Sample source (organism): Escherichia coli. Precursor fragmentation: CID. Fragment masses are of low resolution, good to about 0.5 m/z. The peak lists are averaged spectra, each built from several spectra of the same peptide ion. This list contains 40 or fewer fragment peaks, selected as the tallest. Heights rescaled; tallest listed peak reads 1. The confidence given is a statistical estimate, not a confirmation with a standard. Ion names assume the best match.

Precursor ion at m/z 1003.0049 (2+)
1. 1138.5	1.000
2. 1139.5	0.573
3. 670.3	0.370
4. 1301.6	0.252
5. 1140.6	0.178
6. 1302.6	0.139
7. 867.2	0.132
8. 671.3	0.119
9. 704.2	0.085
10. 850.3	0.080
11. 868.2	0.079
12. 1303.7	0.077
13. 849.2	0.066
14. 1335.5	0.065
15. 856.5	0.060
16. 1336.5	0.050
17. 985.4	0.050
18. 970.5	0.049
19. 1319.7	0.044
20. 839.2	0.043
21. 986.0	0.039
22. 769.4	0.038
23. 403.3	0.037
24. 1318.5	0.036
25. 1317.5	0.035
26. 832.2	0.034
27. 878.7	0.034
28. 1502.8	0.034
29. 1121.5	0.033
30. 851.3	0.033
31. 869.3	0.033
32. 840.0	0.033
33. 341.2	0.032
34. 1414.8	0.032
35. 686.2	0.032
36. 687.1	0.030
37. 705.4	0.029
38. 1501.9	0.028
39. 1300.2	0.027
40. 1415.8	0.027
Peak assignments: 403.3 (y3); 670.3 (y6); 769.4 (y7); 856.5 (y8); 970.5 (y9); 1138.5 (y11); 1301.6 (y12); 1414.8 (y13); 704.2 (b6); 867.2 (b7); 1335.5 (b12); 686.2 (b6-18); 849.2 (b7-18); 850.3 (b7-17); 1317.5 (b12-18); 1318.5 (b12-17); 671.3 (y6 isotope); 851.3 (b7-17 isotope); 868.2 (b7 isotope); 1139.5 (y11 isotope); 1302.6 (y12 isotope); 1336.5 (b12 isotope); 1415.8 (y13 isotope)
Possible identities:
  YPDQSLYPANSVPAVVER, probability 0.99
Mods: none; Calculated mass: 2003.9953 Da; Explained intensity: 81%; Bonds covered: 8 of 17; From protein: Isocitrate lyase (aceA, P0A9G6); Location: 106-123; Organism: Escherichia coli; Order not shown by the fragments: Y1-S5, P8-A9, P13-V15, V16-R18